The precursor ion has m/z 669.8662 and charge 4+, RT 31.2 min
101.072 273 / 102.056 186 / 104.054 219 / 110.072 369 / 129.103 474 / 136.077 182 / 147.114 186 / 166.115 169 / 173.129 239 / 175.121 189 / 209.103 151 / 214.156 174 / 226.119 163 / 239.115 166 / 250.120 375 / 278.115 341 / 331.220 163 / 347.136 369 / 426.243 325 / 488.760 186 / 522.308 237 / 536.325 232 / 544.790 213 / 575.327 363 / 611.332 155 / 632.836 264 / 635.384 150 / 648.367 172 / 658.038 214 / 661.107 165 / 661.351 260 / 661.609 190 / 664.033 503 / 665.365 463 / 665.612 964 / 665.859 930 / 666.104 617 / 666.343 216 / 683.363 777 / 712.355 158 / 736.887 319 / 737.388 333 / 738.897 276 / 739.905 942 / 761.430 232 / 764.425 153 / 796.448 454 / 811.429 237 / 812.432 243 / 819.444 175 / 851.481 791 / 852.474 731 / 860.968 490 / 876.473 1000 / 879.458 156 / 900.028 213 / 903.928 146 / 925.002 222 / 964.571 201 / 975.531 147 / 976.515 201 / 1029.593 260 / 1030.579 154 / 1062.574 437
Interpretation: QLTKEEVQELLTDKAVELYDRR - probable, 90%
Mods: none
Calculated monoisotopic mass: 2675.4130 Da
Mass error: +8.5 ppm
Matched intensity: 42%
Bonds covered: 10 of 21
Protein: Protein translocase subunit SecA (secA, A0ABM9R9V2)
Residues: 680-701
Protein's organism: Acididesulfobacillus acetoxydans
Order not fixed by the main ion series: Q1-L2, T3-V7, K14-D20
Matched peaks:
101.07  a1
102.06  immonium E
136.08  immonium Y
166.12  y2^2+
175.12  y1
214.16  a2
331.22  y2
575.33  y9^2+
632.84  y10^2+
665.37  parent-H2O^4+
665.61  parent-NH3^4+
665.86  parent-NH3^4+ iso1
666.10  parent-NH3^4+ iso2
683.36  y11^2+
712.36  b6-NH3
739.91  y12^2+
796.45  y13^2+
811.43  b7-NH3
812.43  y20^3+
819.44  b14-H2O^2+
860.97  y14^2+
925.00  y15^2+

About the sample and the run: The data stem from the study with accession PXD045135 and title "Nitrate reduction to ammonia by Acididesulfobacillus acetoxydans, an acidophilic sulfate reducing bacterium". Source organism: Acididesulfobacillus acetoxydans. Proteolysis was carried out with trypsin. Spectra from Orbitrap Exploris 480, fragmentation method HCD.